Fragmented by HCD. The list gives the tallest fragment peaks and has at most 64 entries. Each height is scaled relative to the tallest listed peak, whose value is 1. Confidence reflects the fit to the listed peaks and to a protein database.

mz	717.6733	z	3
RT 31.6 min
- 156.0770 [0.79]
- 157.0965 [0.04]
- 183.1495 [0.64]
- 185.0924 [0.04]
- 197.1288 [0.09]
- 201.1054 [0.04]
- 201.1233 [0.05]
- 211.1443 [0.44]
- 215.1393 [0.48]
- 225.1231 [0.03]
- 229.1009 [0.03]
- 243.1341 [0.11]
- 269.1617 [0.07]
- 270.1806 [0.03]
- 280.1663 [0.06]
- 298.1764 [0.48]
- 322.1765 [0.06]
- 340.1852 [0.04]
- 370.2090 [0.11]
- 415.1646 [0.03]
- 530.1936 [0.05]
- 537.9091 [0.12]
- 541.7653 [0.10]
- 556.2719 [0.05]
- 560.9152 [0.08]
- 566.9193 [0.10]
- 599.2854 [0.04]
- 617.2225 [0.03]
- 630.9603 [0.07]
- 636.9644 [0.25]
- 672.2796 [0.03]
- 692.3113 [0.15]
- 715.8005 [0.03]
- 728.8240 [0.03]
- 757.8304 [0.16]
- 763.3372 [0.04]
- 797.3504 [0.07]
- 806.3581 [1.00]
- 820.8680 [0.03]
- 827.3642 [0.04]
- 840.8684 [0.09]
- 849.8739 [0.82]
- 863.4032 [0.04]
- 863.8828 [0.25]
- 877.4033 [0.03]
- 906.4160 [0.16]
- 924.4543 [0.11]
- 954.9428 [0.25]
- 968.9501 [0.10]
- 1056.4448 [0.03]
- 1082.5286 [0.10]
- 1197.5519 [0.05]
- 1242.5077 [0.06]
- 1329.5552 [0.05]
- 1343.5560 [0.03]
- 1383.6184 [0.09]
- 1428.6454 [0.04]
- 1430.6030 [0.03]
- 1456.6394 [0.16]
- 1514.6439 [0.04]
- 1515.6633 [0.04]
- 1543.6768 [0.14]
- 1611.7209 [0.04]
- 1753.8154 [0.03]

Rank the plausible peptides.
EIPLSPMGEDSAPRDADTLH
Confidence: 0.99

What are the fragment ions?
y1: 156.0770
y2: 269.1617
y3: 370.2090
y5: 556.2719
y8: 924.4543
y10: 1082.5286
y10++: 541.7653
y11: 1197.5519
y11++: 599.2854
y13: 1383.6184
y13++: 692.3113
y14: 1514.6439
y14++: 757.8304
y15: 1611.7209
y15++: 806.3581
y16++: 849.8739
y17++: 906.4160
y18++: 954.9428
y18+++: 636.9644
b2: 243.1341
b3: 340.1852
y15-H2O++: 797.3504
y16-H2O++: 840.8684
b2-H2O: 225.1231
b3-H2O: 322.1765
a2: 215.1393
int. SP-CO: 157.0965
int. IP-CO: 183.1495
int. SP: 185.0924
int. PM-CO: 201.1054
int. LS: 201.1233
int. IP: 211.1443
int. PM: 229.1009
int. PLS-H2O: 280.1663
int. PLS: 298.1764
int. PMGE: 415.1646
int. PMGED: 530.1936
int. PMGEDS: 617.2225